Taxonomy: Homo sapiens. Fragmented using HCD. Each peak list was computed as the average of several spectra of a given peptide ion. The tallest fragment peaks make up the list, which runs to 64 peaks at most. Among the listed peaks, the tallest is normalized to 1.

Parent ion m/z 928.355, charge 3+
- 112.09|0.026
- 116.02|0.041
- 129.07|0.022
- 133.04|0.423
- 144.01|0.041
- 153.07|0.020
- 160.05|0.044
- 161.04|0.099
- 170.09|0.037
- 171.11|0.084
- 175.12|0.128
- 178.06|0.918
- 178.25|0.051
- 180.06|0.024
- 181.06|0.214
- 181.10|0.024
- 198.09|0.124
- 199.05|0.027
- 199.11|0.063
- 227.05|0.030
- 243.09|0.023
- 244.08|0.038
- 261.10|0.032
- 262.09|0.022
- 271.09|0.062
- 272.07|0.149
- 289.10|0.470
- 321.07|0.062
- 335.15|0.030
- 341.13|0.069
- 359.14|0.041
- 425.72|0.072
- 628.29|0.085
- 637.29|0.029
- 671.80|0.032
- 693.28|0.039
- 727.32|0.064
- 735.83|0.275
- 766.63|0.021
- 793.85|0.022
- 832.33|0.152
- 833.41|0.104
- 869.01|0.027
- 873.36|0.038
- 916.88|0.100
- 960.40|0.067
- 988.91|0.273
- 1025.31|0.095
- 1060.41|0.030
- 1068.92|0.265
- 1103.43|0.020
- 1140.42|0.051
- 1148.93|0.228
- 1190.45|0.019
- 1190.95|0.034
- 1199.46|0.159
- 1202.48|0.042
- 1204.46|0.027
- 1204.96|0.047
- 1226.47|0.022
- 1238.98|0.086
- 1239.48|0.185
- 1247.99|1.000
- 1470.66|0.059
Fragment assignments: R-NH3 immonium 112.09, a1 133.04, int(PT-CO) 171.11, y1 175.12, int(PT-H2O) 181.10, int(PT) 199.11, int(TC[Carbamidomethyl]-H2O) 244.08, a2 261.10, int(TC[Carbamidomethyl]) 262.09, b2-H2O 271.09, b2-NH3 272.07, b2 289.10, int(C[Carbamidomethyl]C[Carbamidomethyl]) 321.07, int(PTC[Carbamidomethyl]-H2O) 341.13, int(PTC[Carbamidomethyl]) 359.14, y6++ 425.72, y10++ 628.29, y4-NH3 637.29, y11++ 671.80, y12-NH3++ 727.32, y12++ 735.83, y21+++ 832.33, y6-NH3 833.41, y14++ 873.36, y15++ 916.88, y16++ 960.40, y17++ 988.91, y18-NH3++ 1060.41, y18++ 1068.92, y19-NH3++ 1140.42, y19++ 1148.93, y20-H2O++ 1190.45, y20-NH3++ 1190.95, y20++ 1199.46, y21-H2O++ 1238.98, y21-NH3++ 1239.48, y21++ 1247.99, y12 1470.66
What it could be: {"C[Carbamidomethyl]QPTC[Carbamidomethyl]C[Carbamidomethyl]GSSC[Carbamidomethyl]DQSSSC[Carbamidomethyl]APVYC[Carbamidomethyl]RR": 0.99}
Formula: C104H167N37O41S6; Bonds covered: 13 of 22; Protein's organism: Homo sapiens; Order taken from the database: C1-Q2, C10-D11, S14-A17, P18-R22